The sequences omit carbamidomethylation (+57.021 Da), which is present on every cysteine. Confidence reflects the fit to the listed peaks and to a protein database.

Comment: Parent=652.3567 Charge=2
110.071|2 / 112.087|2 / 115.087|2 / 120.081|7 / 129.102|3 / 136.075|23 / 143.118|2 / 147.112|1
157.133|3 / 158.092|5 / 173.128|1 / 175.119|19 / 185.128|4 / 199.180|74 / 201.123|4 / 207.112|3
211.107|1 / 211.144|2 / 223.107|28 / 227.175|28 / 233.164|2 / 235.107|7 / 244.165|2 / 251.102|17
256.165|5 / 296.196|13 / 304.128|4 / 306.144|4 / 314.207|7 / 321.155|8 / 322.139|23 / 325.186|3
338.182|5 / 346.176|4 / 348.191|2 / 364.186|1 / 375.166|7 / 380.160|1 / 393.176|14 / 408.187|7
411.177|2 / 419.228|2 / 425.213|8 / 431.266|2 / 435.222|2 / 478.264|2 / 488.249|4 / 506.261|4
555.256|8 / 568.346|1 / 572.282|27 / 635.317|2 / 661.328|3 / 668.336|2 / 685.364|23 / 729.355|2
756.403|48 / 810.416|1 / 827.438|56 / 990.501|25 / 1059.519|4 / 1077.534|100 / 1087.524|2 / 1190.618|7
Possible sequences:
- LLSYAAIFSYR, 99%
PTMs: none
Theoretical neutral mass: 1302.6972 Da
Matched intensity: 93%
Backbone bonds with an ion: 10 of 10
Stretches of unproven order: none
Peak labels:
112.087,immonium R-NH3
120.081,immonium F
136.075,immonium Y
157.133,int AI-CO
158.092,y1-NH3
173.128,int LS-CO
175.119,y1
185.128,int AI
199.180,a2
201.123,int LS
207.112,int YA-CO
223.107,int SY-CO
227.175,b2
235.107,int YA
251.102,int SY
256.165,int AAI
296.196,b3-H2O
304.128,int SYA-H2O
306.144,int YAA
314.207,b3
321.155,y2-NH3
322.139,int SYA
338.182,y2
346.176,int LSY-H2O
348.191,int IFS
364.186,int LSY
393.176,int SYAA
408.187,y3-NH3
419.228,int YAAI
425.213,y3
435.222,int LSYA
555.256,y4-NH3
572.282,y4
668.336,y5-NH3
685.364,y5
756.403,y6
810.416,y7-NH3
827.438,y7
990.501,y8
1059.519,y9-H2O
1077.534,y9
1190.618,y10

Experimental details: Sample species: Schistosoma mansoni. Sample conditions: material: male posterior third (back end); time: adult, 45 days after mouse infection; sex: male. Peptides were produced with trypsin as the protease.